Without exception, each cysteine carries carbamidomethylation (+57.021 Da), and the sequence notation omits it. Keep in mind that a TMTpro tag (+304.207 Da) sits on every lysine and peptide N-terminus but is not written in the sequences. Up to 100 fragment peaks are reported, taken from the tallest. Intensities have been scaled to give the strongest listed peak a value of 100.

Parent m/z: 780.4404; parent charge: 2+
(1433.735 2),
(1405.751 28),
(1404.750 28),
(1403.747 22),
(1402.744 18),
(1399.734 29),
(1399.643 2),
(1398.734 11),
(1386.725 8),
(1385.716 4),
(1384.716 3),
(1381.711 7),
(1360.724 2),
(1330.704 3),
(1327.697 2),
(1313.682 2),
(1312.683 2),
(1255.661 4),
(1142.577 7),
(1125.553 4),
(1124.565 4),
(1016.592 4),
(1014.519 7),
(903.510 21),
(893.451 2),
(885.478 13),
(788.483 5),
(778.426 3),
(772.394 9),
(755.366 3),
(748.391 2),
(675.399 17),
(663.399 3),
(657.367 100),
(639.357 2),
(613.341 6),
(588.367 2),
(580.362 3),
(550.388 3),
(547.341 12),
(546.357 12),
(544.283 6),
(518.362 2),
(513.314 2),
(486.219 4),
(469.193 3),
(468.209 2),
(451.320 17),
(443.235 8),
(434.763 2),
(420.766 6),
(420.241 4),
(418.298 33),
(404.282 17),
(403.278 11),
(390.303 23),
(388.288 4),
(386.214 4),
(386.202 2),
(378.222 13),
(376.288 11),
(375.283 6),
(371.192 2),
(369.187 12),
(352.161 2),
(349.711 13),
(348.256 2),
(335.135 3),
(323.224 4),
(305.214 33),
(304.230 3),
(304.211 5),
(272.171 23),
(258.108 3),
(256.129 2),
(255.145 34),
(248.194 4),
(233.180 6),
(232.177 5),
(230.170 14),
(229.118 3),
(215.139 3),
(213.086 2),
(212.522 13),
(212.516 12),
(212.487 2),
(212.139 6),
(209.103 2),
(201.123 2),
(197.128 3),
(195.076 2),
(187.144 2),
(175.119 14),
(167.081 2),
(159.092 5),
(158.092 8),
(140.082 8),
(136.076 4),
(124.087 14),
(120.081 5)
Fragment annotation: y(1)-NH3 158.092 | y(1) 175.119 | internal LT-CO 187.144 | internal LT-H2O 197.128 | internal LD-CO 201.123 | internal LT 215.139 | internal LD 229.118 | y(2)-NH3 255.145 | internal QE 258.108 | y(2) 272.171 | whole tag 305.214 | y(3)-NH3 369.187 | internal QEL 371.192 | internal LTGN 386.202 | y(3) 386.214 | a(1) 390.303 | b(1) 418.298 | y(4) 443.235 | internal QELD 486.219 | a(2) 518.362 | y(5) 544.283 | b(2) 546.357 | y(6)-H2O 639.357 | y(6) 657.367 | b(3) 675.399 | y(7)-NH3 755.366 | y(7) 772.394 | b(4) 788.483 | y(8) 885.478 | b(5) 903.510 | y(9) 1014.519 | b(6) 1016.592 | y(10)-H2O 1124.565 | y(10)-NH3 1125.553 | y(10) 1142.577
Rank 1: LQELDLTGNPR
How sure: very high
Modified residues: only the fixed ones | Theoretical neutral mass: 1558.8640 Da | Share of listed intensity explained: 49% | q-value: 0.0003 | Precursor neutral mass: 1558.866 Da | Residues the ladder does not order: none

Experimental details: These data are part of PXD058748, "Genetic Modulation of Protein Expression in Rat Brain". Source species: Rattus norvegicus. The proteins underwent trypsin digestion. Spectra were acquired by HCD fragmentation; the instrument was Orbitrap Fusion.